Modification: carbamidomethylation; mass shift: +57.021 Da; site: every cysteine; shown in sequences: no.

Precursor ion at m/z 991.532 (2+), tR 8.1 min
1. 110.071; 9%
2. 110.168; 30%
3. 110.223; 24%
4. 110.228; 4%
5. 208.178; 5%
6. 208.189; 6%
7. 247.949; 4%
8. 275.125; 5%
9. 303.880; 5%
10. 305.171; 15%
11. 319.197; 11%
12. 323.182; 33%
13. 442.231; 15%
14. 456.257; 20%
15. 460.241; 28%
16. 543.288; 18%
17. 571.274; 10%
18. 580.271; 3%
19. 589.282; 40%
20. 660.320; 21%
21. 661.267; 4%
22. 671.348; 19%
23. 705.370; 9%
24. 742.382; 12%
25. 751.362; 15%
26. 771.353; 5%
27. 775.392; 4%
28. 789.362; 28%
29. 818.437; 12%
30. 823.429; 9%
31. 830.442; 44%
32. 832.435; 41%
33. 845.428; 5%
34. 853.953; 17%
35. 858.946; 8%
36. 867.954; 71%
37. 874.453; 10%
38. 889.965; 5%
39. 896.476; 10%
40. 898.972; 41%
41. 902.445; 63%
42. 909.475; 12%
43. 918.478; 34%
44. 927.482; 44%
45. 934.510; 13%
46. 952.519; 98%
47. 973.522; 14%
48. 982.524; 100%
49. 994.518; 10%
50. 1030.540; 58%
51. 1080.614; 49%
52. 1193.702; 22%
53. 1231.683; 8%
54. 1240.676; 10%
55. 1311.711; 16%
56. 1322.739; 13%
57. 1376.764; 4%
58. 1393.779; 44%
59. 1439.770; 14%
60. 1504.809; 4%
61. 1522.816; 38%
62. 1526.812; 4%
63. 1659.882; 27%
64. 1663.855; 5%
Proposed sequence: KGHHEAEIKPLAQSHATK
How sure: likely
Competing matches: KGHHEAELKPLAQSHATK (long shot)
Mass alone cannot separate the I and L versions.
Measured neutral mass: 1981.049 Da
Peak annotations for the first candidate:
1. 110.071; 9% immonium H
2. 110.168; 30% ?
3. 110.223; 24% ?
4. 110.228; 4% ?
5. 208.178; 5% ?
6. 208.189; 6% ?
7. 247.949; 4% ?
8. 275.125; 5% int HH
9. 303.880; 5% ?
10. 305.171; 15% b3-H2O+
11. 319.197; 11% y3+
12. 323.182; 33% b3+
13. 442.231; 15% b4-H2O+
14. 456.257; 20% y4+
15. 460.241; 28% b4+
16. 543.288; 18% y5+
17. 571.274; 10% b5-H2O+
18. 580.271; 3% ?
19. 589.282; 40% b5+
20. 660.320; 21% b6+
21. 661.267; 4% ?
22. 671.348; 19% y6+
23. 705.370; 9% ?
24. 742.382; 12% y7+
25. 751.362; 15% ?
26. 771.353; 5% b7-H2O+
27. 775.392; 4% ?
28. 789.362; 28% b7+
29. 818.437; 12% ?
30. 823.429; 9% b15-H2O++
31. 830.442; 44% y15++
32. 832.435; 41% b15++
33. 845.428; 5% ?
34. 853.953; 17% ?
35. 858.946; 8% b16-H2O++
36. 867.954; 71% b16++
37. 874.453; 10% a8+
38. 889.965; 5% y16-H2O++
39. 896.476; 10% ?
40. 898.972; 41% y16++
41. 902.445; 63% b8+
42. 909.475; 12% b17-H2O++
43. 918.478; 34% b17++
44. 927.482; 44% y17++
45. 934.510; 13% y9-H2O+
46. 952.519; 98% y9+
47. 973.522; 14% ?
48. 982.524; 100% p-H2O++
49. 994.518; 10% ?
50. 1030.540; 58% b9+
51. 1080.614; 49% y10+
52. 1193.702; 22% y11+
53. 1231.683; 8% ?
54. 1240.676; 10% b11+
55. 1311.711; 16% b12+
56. 1322.739; 13% y12+
57. 1376.764; 4% ?
58. 1393.779; 44% y13+
59. 1439.770; 14% b13+
60. 1504.809; 4% y14-H2O+
61. 1522.816; 38% y14+
62. 1526.812; 4% b14+
63. 1659.882; 27% y15+
64. 1663.855; 5% b15+

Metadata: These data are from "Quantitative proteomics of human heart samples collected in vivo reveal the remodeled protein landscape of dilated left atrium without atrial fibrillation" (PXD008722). The analysed material came from Homo sapiens. Sample conditions: material: right atrium biopsy; clinical group: mitral valve regurgitation; fraction: 6. For digestion, trypsin was used. Instrument = Q Exactive; fragmentation = HCD.